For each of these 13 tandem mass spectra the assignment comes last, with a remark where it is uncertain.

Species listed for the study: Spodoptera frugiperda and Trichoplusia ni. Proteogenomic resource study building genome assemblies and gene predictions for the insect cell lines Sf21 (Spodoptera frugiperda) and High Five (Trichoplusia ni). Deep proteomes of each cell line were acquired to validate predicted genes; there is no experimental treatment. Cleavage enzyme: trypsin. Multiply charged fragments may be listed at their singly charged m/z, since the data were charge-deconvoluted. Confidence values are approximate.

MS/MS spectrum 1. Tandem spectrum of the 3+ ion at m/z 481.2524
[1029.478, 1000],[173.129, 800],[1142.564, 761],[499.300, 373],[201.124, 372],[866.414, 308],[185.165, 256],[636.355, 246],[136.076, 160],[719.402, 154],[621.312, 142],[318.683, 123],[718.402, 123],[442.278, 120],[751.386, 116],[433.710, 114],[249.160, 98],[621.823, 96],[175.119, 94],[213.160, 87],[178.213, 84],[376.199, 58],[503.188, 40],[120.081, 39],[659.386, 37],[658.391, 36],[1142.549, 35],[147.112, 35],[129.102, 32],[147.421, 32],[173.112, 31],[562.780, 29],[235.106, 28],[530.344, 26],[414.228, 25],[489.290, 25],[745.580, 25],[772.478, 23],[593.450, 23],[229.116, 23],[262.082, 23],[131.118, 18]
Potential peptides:
1. SLVLYDDHGPVAR | 99%
Modified residues: none | Calculated monoisotopic mass: 1440.7361 Da | Error: -0.5 ppm
Fragment ions:
[1029.478, 1000] = y9,[173.129, 800] = a2,[1142.564, 761] = y10,[499.300, 373] = y5,[201.124, 372] = b2,[866.414, 308] = y8,[185.165, 256] = int. LV-CO,[636.355, 246] = y6,[136.076, 160] = imm(Y),[719.402, 154] = unassigned,[621.312, 142] = unassigned,[318.683, 123] = y6^2,[718.402, 123] = unassigned,[442.278, 120] = y4,[751.386, 116] = y7,[433.710, 114] = y8^2,[249.160, 98] = unassigned,[621.823, 96] = unassigned,[175.119, 94] = y1,[213.160, 87] = int. LV,[178.213, 84] = unassigned,[376.199, 58] = y7^2,[503.188, 40] = unassigned,[120.081, 39] = unassigned,[659.386, 37] = unassigned,[658.391, 36] = unassigned,[1142.549, 35] = unassigned,[147.112, 35] = unassigned,[129.102, 32] = unassigned,[147.421, 32] = unassigned,[173.112, 31] = unassigned,[562.780, 29] = y10-H2O^2,[235.106, 28] = unassigned,[530.344, 26] = unassigned,[414.228, 25] = unassigned,[489.290, 25] = unassigned,[745.580, 25] = unassigned,[772.478, 23] = unassigned,[593.450, 23] = unassigned,[229.116, 23] = unassigned,[262.082, 23] = unassigned,[131.118, 18] = unassigned

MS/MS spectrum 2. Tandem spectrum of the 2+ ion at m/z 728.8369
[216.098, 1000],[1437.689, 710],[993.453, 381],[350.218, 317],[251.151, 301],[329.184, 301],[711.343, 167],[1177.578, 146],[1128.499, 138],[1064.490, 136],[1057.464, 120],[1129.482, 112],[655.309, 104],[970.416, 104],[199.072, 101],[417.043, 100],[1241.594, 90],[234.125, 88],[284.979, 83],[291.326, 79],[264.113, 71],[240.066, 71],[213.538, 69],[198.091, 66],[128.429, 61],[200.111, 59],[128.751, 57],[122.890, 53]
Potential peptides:
1. SQLASEM[Oxidation]M[Oxidation]SAELK | 90%
Modified residues: oxidation on M7 and oxidation on M8 | Calculated monoisotopic mass: 1455.6585 Da | Error: +0.5 ppm
Fragment ions:
[216.098, 1000] = b2,[1437.689, 710] = unassigned,[993.453, 381] = unassigned,[350.218, 317] = unassigned,[251.151, 301] = unassigned,[329.184, 301] = b3,[711.343, 167] = unassigned,[1177.578, 146] = y11-CH4SO,[1128.499, 138] = y10,[1064.490, 136] = unassigned,[1057.464, 120] = y9,[1129.482, 112] = unassigned,[655.309, 104] = unassigned,[970.416, 104] = y8,[199.072, 101] = b2-NH3,[417.043, 100] = unassigned,[1241.594, 90] = y11,[234.125, 88] = unassigned,[284.979, 83] = unassigned,[291.326, 79] = unassigned,[264.113, 71] = unassigned,[240.066, 71] = unassigned,[213.538, 69] = unassigned,[198.091, 66] = b2-H2O,[128.429, 61] = unassigned,[200.111, 59] = unassigned,[128.751, 57] = unassigned,[122.890, 53] = unassigned

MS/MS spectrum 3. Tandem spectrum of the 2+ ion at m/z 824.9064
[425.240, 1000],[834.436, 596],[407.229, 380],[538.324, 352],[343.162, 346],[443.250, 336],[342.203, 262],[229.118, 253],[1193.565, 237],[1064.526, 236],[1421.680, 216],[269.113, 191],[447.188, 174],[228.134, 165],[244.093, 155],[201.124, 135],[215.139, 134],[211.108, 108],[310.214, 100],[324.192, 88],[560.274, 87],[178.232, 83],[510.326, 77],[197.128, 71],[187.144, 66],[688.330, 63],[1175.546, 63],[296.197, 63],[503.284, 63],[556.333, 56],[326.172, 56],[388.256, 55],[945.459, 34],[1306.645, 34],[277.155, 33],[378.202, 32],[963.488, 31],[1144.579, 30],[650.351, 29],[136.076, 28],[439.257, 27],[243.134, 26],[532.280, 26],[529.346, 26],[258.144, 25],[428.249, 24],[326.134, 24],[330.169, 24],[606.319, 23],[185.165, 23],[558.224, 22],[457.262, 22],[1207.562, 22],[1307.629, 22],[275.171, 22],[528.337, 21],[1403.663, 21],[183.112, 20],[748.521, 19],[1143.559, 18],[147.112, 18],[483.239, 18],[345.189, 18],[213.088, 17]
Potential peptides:
1. VQDIETEPSFDIQK | 99%
Modified residues: none | Calculated monoisotopic mass: 1647.7992 Da | Error: -0.6 ppm
Fragment ions:
[425.240, 1000] = unassigned,[834.436, 596] = y7,[407.229, 380] = unassigned,[538.324, 352] = unassigned,[343.162, 346] = b3,[443.250, 336] = unassigned,[342.203, 262] = unassigned,[229.118, 253] = unassigned,[1193.565, 237] = y10,[1064.526, 236] = y9,[1421.680, 216] = y12,[269.113, 191] = unassigned,[447.188, 174] = int. PSFD,[228.134, 165] = b2,[244.093, 155] = unassigned,[201.124, 135] = unassigned,[215.139, 134] = unassigned,[211.108, 108] = b2-NH3,[310.214, 100] = unassigned,[324.192, 88] = unassigned,[560.274, 87] = int. PSFDI,[178.232, 83] = unassigned,[510.326, 77] = unassigned,[197.128, 71] = unassigned,[187.144, 66] = unassigned,[688.330, 63] = int. PSFDIQ,[1175.546, 63] = y10-H2O,[296.197, 63] = unassigned,[503.284, 63] = y4,[556.333, 56] = unassigned,[326.172, 56] = unassigned,[388.256, 55] = y3,[945.459, 34] = y8-H2O,[1306.645, 34] = y11,[277.155, 33] = unassigned,[378.202, 32] = unassigned,[963.488, 31] = y8,[1144.579, 30] = unassigned,[650.351, 29] = y5,[136.076, 28] = unassigned,[439.257, 27] = unassigned,[243.134, 26] = unassigned,[532.280, 26] = unassigned,[529.346, 26] = unassigned,[258.144, 25] = y2-NH3,[428.249, 24] = unassigned,[326.134, 24] = b3-NH3,[330.169, 24] = unassigned,[606.319, 23] = unassigned,[185.165, 23] = unassigned,[558.224, 22] = unassigned,[457.262, 22] = unassigned,[1207.562, 22] = unassigned,[1307.629, 22] = unassigned,[275.171, 22] = y2,[528.337, 21] = unassigned,[1403.663, 21] = y12-H2O,[183.112, 20] = unassigned,[748.521, 19] = unassigned,[1143.559, 18] = unassigned,[147.112, 18] = y1,[483.239, 18] = unassigned,[345.189, 18] = unassigned,[213.088, 17] = unassigned

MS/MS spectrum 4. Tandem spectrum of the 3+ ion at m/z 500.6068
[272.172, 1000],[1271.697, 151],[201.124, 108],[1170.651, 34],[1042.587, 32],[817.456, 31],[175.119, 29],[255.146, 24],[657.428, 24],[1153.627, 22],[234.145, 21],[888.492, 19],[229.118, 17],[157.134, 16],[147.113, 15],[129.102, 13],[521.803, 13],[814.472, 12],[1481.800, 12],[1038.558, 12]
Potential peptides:
1. DLTQDIVREPVSK | 99%
Modified residues: none | Calculated monoisotopic mass: 1498.7991 Da | Error: -0.4 ppm
Fragment ions:
[272.172, 1000] = unassigned,[1271.697, 151] = y11,[201.124, 108] = a2,[1170.651, 34] = y10,[1042.587, 32] = y9,[817.456, 31] = unassigned,[175.119, 29] = unassigned,[255.146, 24] = unassigned,[657.428, 24] = unassigned,[1153.627, 22] = y10-NH3,[234.145, 21] = y2,[888.492, 19] = unassigned,[229.118, 17] = b2,[157.134, 16] = unassigned,[147.113, 15] = y1,[129.102, 13] = y1-H2O,[521.803, 13] = y9^2,[814.472, 12] = y7,[1481.800, 12] = unassigned,[1038.558, 12] = unassigned

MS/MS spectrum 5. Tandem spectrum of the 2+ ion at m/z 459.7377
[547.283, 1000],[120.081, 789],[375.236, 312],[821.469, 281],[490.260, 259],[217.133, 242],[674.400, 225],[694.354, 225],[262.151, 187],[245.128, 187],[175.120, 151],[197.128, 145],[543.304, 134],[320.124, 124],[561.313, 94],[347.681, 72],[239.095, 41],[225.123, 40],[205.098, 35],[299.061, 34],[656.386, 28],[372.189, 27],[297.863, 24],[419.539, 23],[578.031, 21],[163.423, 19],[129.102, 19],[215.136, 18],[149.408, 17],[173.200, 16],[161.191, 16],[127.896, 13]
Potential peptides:
1. [Gln->pyro-Glu]-QLFGDISR | 99%
Modified residues: cyclisation to pyroglutamate on the N-terminus | Calculated monoisotopic mass: 917.4607 Da | Error: +0.2 ppm
Fragment ions:
[547.283, 1000] = y5,[120.081, 789] = imm(F),[375.236, 312] = y3,[821.469, 281] = unassigned,[490.260, 259] = y4,[217.133, 242] = unassigned,[674.400, 225] = unassigned,[694.354, 225] = y6,[262.151, 187] = y2,[245.128, 187] = y2-NH3,[175.120, 151] = y1,[197.128, 145] = a2,[543.304, 134] = unassigned,[320.124, 124] = int. FGD,[561.313, 94] = unassigned,[347.681, 72] = y6^2,[239.095, 41] = unassigned,[225.123, 40] = b2,[205.098, 35] = int. FG,[299.061, 34] = unassigned,[656.386, 28] = unassigned,[372.189, 27] = b3,[297.863, 24] = unassigned,[419.539, 23] = unassigned,[578.031, 21] = unassigned,[163.423, 19] = unassigned,[129.102, 19] = unassigned,[215.136, 18] = unassigned,[149.408, 17] = unassigned,[173.200, 16] = unassigned,[161.191, 16] = unassigned,[127.896, 13] = unassigned

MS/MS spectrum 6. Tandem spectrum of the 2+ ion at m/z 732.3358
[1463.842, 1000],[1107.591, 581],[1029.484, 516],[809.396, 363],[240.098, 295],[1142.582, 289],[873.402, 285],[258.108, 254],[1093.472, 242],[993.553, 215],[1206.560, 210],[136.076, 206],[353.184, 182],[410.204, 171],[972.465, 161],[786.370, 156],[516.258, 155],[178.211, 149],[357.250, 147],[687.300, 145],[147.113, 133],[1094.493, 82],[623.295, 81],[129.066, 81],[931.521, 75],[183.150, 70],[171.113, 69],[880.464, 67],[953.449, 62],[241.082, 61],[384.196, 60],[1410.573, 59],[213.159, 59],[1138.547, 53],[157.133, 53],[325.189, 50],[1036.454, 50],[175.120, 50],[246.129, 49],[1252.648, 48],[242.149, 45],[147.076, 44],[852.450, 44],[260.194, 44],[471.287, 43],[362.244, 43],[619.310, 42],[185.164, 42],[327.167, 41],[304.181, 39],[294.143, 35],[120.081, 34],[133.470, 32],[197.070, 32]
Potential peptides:
1. EQLGYSVFSM[Oxidation]MR | 55%
2. EQLGYSVFSMM[Oxidation]R | 45%
Localization is not certain.
Fragment ions (first sequence):
[1463.842, 1000] = unassigned,[1107.591, 581] = unassigned,[1029.484, 516] = y9-CH4SO,[809.396, 363] = y7-CH4SO,[240.098, 295] = b2-H2O,[1142.582, 289] = unassigned,[873.402, 285] = y7,[258.108, 254] = b2,[1093.472, 242] = y9,[993.553, 215] = unassigned,[1206.560, 210] = y10,[136.076, 206] = imm(Y),[353.184, 182] = b3-H2O,[410.204, 171] = b4-H2O,[972.465, 161] = y8-CH4SO,[786.370, 156] = y6,[516.258, 155] = unassigned,[178.211, 149] = unassigned,[357.250, 147] = unassigned,[687.300, 145] = y5,[147.113, 133] = unassigned,[1094.493, 82] = unassigned,[623.295, 81] = y5-CH4SO,[129.066, 81] = unassigned,[931.521, 75] = unassigned,[183.150, 70] = unassigned,[171.113, 69] = unassigned,[880.464, 67] = unassigned,[953.449, 62] = unassigned,[241.082, 61] = b2-NH3,[384.196, 60] = unassigned,[1410.573, 59] = unassigned,[213.159, 59] = unassigned,[1138.547, 53] = unassigned,[157.133, 53] = unassigned,[325.189, 50] = unassigned,[1036.454, 50] = y8,[175.120, 50] = y1,[246.129, 49] = unassigned,[1252.648, 48] = unassigned,[242.149, 45] = unassigned,[147.076, 44] = unassigned,[852.450, 44] = unassigned,[260.194, 44] = unassigned,[471.287, 43] = unassigned,[362.244, 43] = unassigned,[619.310, 42] = unassigned,[185.164, 42] = unassigned,[327.167, 41] = unassigned,[304.181, 39] = unassigned,[294.143, 35] = unassigned,[120.081, 34] = imm(F),[133.470, 32] = unassigned,[197.070, 32] = unassigned

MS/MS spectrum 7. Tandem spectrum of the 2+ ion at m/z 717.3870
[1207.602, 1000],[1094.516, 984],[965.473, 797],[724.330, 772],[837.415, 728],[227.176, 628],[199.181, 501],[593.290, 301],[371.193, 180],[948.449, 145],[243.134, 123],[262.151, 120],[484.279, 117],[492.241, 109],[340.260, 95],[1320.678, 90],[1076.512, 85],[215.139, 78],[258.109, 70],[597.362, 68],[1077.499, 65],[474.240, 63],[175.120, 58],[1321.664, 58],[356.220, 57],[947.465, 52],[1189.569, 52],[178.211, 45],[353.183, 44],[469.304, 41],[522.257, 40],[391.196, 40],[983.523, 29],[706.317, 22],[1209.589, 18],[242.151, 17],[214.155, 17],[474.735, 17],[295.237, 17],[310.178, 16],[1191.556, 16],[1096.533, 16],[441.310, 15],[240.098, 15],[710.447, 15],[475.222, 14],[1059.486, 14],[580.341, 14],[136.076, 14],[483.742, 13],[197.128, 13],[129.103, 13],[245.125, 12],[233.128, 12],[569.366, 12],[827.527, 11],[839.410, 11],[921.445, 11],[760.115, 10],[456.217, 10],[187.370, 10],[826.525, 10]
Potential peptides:
1. ILLEQIMTTESR | 99%
Modified residues: none | Calculated monoisotopic mass: 1432.7596 Da | Error: -0.1 ppm
Fragment ions:
[1207.602, 1000] = y10,[1094.516, 984] = y9,[965.473, 797] = y8,[724.330, 772] = y6,[837.415, 728] = y7,[227.176, 628] = b2,[199.181, 501] = a2,[593.290, 301] = y5,[371.193, 180] = int. LEQ,[948.449, 145] = y8-NH3,[243.134, 123] = int. LE,[262.151, 120] = y2,[484.279, 117] = int. LLEQ,[492.241, 109] = y4,[340.260, 95] = b3,[1320.678, 90] = y11,[1076.512, 85] = y9-H2O,[215.139, 78] = int. LE-CO,[258.109, 70] = int. EQ,[597.362, 68] = b5,[1077.499, 65] = y9-NH3,[474.240, 63] = y8-H2O^2,[175.120, 58] = y1,[1321.664, 58] = unassigned,[356.220, 57] = int. LLE,[947.465, 52] = y8-H2O,[1189.569, 52] = unassigned,[178.211, 45] = unassigned,[353.183, 44] = int. LEQ-H2O,[469.304, 41] = b4,[522.257, 40] = unassigned,[391.196, 40] = y3,[983.523, 29] = unassigned,[706.317, 22] = y6-H2O,[1209.589, 18] = unassigned,[242.151, 17] = int. QI,[214.155, 17] = int. QI-CO,[474.735, 17] = unassigned,[295.237, 17] = unassigned,[310.178, 16] = unassigned,[1191.556, 16] = unassigned,[1096.533, 16] = unassigned,[441.310, 15] = a4,[240.098, 15] = int. EQ-H2O,[710.447, 15] = b6,[475.222, 14] = unassigned,[1059.486, 14] = unassigned,[580.341, 14] = b5-NH3,[136.076, 14] = unassigned,[483.742, 13] = unassigned,[197.128, 13] = unassigned,[129.103, 13] = unassigned,[245.125, 12] = y2-NH3,[233.128, 12] = unassigned,[569.366, 12] = a5,[827.527, 11] = unassigned,[839.410, 11] = unassigned,[921.445, 11] = unassigned,[760.115, 10] = unassigned,[456.217, 10] = unassigned,[187.370, 10] = unassigned,[826.525, 10] = unassigned

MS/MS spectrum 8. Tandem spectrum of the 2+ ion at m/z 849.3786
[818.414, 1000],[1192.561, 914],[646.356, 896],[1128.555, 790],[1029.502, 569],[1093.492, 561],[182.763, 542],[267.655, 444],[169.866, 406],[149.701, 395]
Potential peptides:
1. EGTAM[Oxidation]VQM[Oxidation]GDGVSVER | 90%
Modified residues: oxidation on M5 and oxidation on M8 | Calculated monoisotopic mass: 1696.7396 Da | Error: +1.8 ppm
Fragment ions:
[818.414, 1000] = y8,[1192.561, 914] = y11,[646.356, 896] = y6,[1128.555, 790] = unassigned,[1029.502, 569] = y10-CH4SO,[1093.492, 561] = y10,[182.763, 542] = unassigned,[267.655, 444] = unassigned,[169.866, 406] = unassigned,[149.701, 395] = unassigned

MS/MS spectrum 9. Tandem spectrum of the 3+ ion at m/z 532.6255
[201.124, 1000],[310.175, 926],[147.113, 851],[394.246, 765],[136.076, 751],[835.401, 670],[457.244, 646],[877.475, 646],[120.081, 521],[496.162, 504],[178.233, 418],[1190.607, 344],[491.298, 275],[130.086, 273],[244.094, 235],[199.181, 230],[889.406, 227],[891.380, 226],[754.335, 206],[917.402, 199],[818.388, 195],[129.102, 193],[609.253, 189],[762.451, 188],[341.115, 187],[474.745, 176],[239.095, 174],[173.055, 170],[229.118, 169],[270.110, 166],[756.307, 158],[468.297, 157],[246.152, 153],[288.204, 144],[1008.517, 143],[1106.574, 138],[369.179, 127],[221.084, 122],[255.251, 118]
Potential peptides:
1. KPAPPPMDFNQLLK | 90%
Modified residues: none | Calculated monoisotopic mass: 1594.8541 Da | Error: +0.3 ppm
Fragment ions:
[201.124, 1000] = unassigned,[310.175, 926] = unassigned,[147.113, 851] = y1,[394.246, 765] = b4,[136.076, 751] = unassigned,[835.401, 670] = unassigned,[457.244, 646] = unassigned,[877.475, 646] = y7,[120.081, 521] = imm(F),[496.162, 504] = unassigned,[178.233, 418] = unassigned,[1190.607, 344] = unassigned,[491.298, 275] = b5,[130.086, 273] = y1-NH3,[244.094, 235] = unassigned,[199.181, 230] = unassigned,[889.406, 227] = unassigned,[891.380, 226] = unassigned,[754.335, 206] = unassigned,[917.402, 199] = unassigned,[818.388, 195] = unassigned,[129.102, 193] = y1-H2O,[609.253, 189] = unassigned,[762.451, 188] = y6,[341.115, 187] = unassigned,[474.745, 176] = unassigned,[239.095, 174] = unassigned,[173.055, 170] = unassigned,[229.118, 169] = unassigned,[270.110, 166] = unassigned,[756.307, 158] = unassigned,[468.297, 157] = unassigned,[246.152, 153] = b5^2,[288.204, 144] = unassigned,[1008.517, 143] = y8,[1106.574, 138] = unassigned,[369.179, 127] = unassigned,[221.084, 122] = unassigned,[255.251, 118] = unassigned

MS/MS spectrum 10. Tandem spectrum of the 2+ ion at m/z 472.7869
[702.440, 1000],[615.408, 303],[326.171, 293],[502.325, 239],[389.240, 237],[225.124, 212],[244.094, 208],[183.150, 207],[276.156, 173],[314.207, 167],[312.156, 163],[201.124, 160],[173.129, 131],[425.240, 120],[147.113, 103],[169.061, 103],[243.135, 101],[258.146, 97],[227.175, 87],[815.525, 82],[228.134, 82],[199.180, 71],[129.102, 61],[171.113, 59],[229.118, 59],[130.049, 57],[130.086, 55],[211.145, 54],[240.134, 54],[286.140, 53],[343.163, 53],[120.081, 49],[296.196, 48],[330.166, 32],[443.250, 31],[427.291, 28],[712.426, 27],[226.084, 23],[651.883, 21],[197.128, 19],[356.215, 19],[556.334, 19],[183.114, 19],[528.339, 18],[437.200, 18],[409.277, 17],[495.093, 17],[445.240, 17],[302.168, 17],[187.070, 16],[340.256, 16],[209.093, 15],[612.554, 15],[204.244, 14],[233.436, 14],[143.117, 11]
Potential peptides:
1. [Acetyl]-SLSLLLEK | 99%
Modified residues: acetylation on the N-terminus | Calculated monoisotopic mass: 943.5590 Da | Error: +0.3 ppm
Fragment ions:
[702.440, 1000] = y6,[615.408, 303] = y5,[326.171, 293] = unassigned,[502.325, 239] = y4,[389.240, 237] = y3,[225.124, 212] = b2-H2O,[244.094, 208] = unassigned,[183.150, 207] = unassigned,[276.156, 173] = y2,[314.207, 167] = int. LSL,[312.156, 163] = b3-H2O,[201.124, 160] = int. LS,[173.129, 131] = int. LS-CO,[425.240, 120] = b4-H2O,[147.113, 103] = y1,[169.061, 103] = unassigned,[243.135, 101] = b2,[258.146, 97] = y2-H2O,[227.175, 87] = int. LL,[815.525, 82] = y7,[228.134, 82] = unassigned,[199.180, 71] = int. LL-CO,[129.102, 61] = y1-H2O,[171.113, 59] = unassigned,[229.118, 59] = unassigned,[130.049, 57] = b1,[130.086, 55] = y1-NH3,[211.145, 54] = unassigned,[240.134, 54] = unassigned,[286.140, 53] = unassigned,[343.163, 53] = unassigned,[120.081, 49] = unassigned,[296.196, 48] = int. LSL-H2O,[330.166, 32] = b3,[443.250, 31] = b4,[427.291, 28] = int. LSLL,[712.426, 27] = unassigned,[226.084, 23] = unassigned,[651.883, 21] = unassigned,[197.128, 19] = unassigned,[356.215, 19] = int. LLE,[556.334, 19] = b5,[183.114, 19] = int. LS-H2O,[528.339, 18] = a5,[437.200, 18] = unassigned,[409.277, 17] = unassigned,[495.093, 17] = unassigned,[445.240, 17] = unassigned,[302.168, 17] = a3,[187.070, 16] = unassigned,[340.256, 16] = unassigned,[209.093, 15] = unassigned,[612.554, 15] = unassigned,[204.244, 14] = unassigned,[233.436, 14] = unassigned,[143.117, 11] = unassigned

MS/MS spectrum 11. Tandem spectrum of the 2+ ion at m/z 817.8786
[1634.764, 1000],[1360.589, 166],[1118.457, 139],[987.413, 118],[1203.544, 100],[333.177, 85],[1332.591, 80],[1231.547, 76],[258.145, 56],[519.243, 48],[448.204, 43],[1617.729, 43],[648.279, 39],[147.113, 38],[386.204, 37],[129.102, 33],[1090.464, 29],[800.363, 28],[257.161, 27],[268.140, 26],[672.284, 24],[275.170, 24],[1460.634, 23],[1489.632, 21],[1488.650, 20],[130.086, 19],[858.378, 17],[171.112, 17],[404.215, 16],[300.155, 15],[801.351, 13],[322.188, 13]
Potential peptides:
1. [Gln->pyro-Glu]-QRPGSEYGEMIEQK | 99%
Modified residues: cyclisation to pyroglutamate on the N-terminus | Calculated monoisotopic mass: 1633.7406 Da | Error: +1.2 ppm
Fragment ions:
[1634.764, 1000] = unassigned,[1360.589, 166] = b12,[1118.457, 139] = b10,[987.413, 118] = b9,[1203.544, 100] = a11,[333.177, 85] = unassigned,[1332.591, 80] = a12,[1231.547, 76] = b11,[258.145, 56] = y2-NH3,[519.243, 48] = unassigned,[448.204, 43] = unassigned,[1617.729, 43] = unassigned,[648.279, 39] = unassigned,[147.113, 38] = y1,[386.204, 37] = y3-H2O,[129.102, 33] = y1-H2O,[1090.464, 29] = a10,[800.363, 28] = unassigned,[257.161, 27] = y2-H2O,[268.140, 26] = b2,[672.284, 24] = b12-NH3^2,[275.170, 24] = y2,[1460.634, 23] = unassigned,[1489.632, 21] = unassigned,[1488.650, 20] = b13,[130.086, 19] = y1-NH3,[858.378, 17] = b8,[171.112, 17] = unassigned,[404.215, 16] = y3,[300.155, 15] = unassigned,[801.351, 13] = b7,[322.188, 13] = unassigned

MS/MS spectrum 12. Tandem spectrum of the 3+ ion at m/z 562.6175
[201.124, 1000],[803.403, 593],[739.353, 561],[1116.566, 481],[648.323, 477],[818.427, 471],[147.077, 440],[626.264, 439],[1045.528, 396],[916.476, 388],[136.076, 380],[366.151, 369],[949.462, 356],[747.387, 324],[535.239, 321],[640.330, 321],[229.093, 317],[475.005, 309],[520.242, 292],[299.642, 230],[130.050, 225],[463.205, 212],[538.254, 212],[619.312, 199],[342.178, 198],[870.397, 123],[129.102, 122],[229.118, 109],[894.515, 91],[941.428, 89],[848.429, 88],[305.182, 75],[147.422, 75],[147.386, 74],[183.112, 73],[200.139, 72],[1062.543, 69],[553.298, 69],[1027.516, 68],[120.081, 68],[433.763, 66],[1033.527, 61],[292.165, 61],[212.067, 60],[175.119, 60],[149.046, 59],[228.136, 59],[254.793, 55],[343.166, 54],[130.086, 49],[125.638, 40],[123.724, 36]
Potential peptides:
1. DLNNLAEIYSDYKK | 99%
Modified residues: none | Calculated monoisotopic mass: 1684.8308 Da | Error: -0.1 ppm
Fragment ions:
[201.124, 1000] = a2,[803.403, 593] = y6,[739.353, 561] = unassigned,[1116.566, 481] = y9,[648.323, 477] = unassigned,[818.427, 471] = unassigned,[147.077, 440] = unassigned,[626.264, 439] = unassigned,[1045.528, 396] = y8,[916.476, 388] = y7,[136.076, 380] = imm(Y),[366.151, 369] = unassigned,[949.462, 356] = unassigned,[747.387, 324] = unassigned,[535.239, 321] = unassigned,[640.330, 321] = y5,[229.093, 317] = unassigned,[475.005, 309] = unassigned,[520.242, 292] = unassigned,[299.642, 230] = unassigned,[130.050, 225] = unassigned,[463.205, 212] = unassigned,[538.254, 212] = unassigned,[619.312, 199] = unassigned,[342.178, 198] = int. LNN,[870.397, 123] = unassigned,[129.102, 122] = y1-H2O,[229.118, 109] = b2,[894.515, 91] = unassigned,[941.428, 89] = unassigned,[848.429, 88] = unassigned,[305.182, 75] = unassigned,[147.422, 75] = unassigned,[147.386, 74] = unassigned,[183.112, 73] = unassigned,[200.139, 72] = unassigned,[1062.543, 69] = unassigned,[553.298, 69] = y4,[1027.516, 68] = y8-H2O,[120.081, 68] = unassigned,[433.763, 66] = unassigned,[1033.527, 61] = unassigned,[292.165, 61] = unassigned,[212.067, 60] = unassigned,[175.119, 60] = unassigned,[149.046, 59] = unassigned,[228.136, 59] = unassigned,[254.793, 55] = unassigned,[343.166, 54] = b3,[130.086, 49] = y1-NH3,[125.638, 40] = unassigned,[123.724, 36] = unassigned

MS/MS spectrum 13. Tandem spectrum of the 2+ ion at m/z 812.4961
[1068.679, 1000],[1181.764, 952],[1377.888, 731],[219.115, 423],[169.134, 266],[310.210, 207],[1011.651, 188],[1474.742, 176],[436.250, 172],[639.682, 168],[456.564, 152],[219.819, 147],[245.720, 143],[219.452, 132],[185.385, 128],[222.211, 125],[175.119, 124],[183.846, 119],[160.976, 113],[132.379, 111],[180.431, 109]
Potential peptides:
1. M[Oxidation]VPVLGSLLSLPIIR | 90%
Modified residues: oxidation on M1 | Calculated monoisotopic mass: 1622.9793 Da | Error: -1.0 ppm
Fragment ions:
[1068.679, 1000] = y10,[1181.764, 952] = y11,[1377.888, 731] = y13,[219.115, 423] = a2,[169.134, 266] = unassigned,[310.210, 207] = unassigned,[1011.651, 188] = y9,[1474.742, 176] = unassigned,[436.250, 172] = unassigned,[639.682, 168] = unassigned,[456.564, 152] = unassigned,[219.819, 147] = unassigned,[245.720, 143] = unassigned,[219.452, 132] = unassigned,[185.385, 128] = unassigned,[222.211, 125] = unassigned,[175.119, 124] = y1,[183.846, 119] = unassigned,[160.976, 113] = unassigned,[132.379, 111] = unassigned,[180.431, 109] = unassigned